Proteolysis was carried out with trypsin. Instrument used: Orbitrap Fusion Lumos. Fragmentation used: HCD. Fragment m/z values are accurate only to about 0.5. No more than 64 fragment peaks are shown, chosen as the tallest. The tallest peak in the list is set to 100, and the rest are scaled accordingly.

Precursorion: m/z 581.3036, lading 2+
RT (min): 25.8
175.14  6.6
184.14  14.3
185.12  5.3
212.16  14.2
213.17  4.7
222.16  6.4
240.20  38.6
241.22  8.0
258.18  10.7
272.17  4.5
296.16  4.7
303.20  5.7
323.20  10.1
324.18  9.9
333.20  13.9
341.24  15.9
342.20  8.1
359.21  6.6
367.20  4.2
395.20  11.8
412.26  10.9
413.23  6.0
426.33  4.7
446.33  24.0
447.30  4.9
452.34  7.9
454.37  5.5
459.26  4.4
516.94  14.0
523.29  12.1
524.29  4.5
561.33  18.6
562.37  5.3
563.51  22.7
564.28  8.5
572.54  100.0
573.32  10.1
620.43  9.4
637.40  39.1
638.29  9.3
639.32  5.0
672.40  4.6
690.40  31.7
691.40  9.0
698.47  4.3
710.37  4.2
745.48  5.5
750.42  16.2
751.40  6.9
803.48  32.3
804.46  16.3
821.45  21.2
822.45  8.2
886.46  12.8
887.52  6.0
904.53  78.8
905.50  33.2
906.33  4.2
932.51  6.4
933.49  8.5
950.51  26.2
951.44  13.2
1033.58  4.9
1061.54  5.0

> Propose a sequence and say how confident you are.
1) EKTLEDLGEK (confidence 99%)

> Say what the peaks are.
[(333.20, "y3+"), (446.33, "y4+"), (561.33, "y5+"), (690.40, "y6+"), (803.48, "y7+"), (904.53, "y8+"), (516.94, "y9++"), (258.18, "b2+"), (359.21, "b3+"), (886.46, "b8+"), (672.40, "y6-H2O+"), (240.20, "b2-H2O+"), (341.24, "b3-H2O+"), (454.37, "b4-H2O+"), (698.47, "b6-H2O+"), (572.54, "p-H2O++"), (447.30, "y4+ M+1"), (562.37, "y5+ M+1"), (691.40, "y6+ M+1"), (804.46, "y7+ M+1"), (905.50, "y8+ M+1")]

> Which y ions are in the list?
y3, y4, y5, y6, y7, y8 and y9.

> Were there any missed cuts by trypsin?
1, namely after K2.

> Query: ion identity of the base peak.
For m/z 572.54, the assignment is p-H2O++: the whole peptide after loss of water.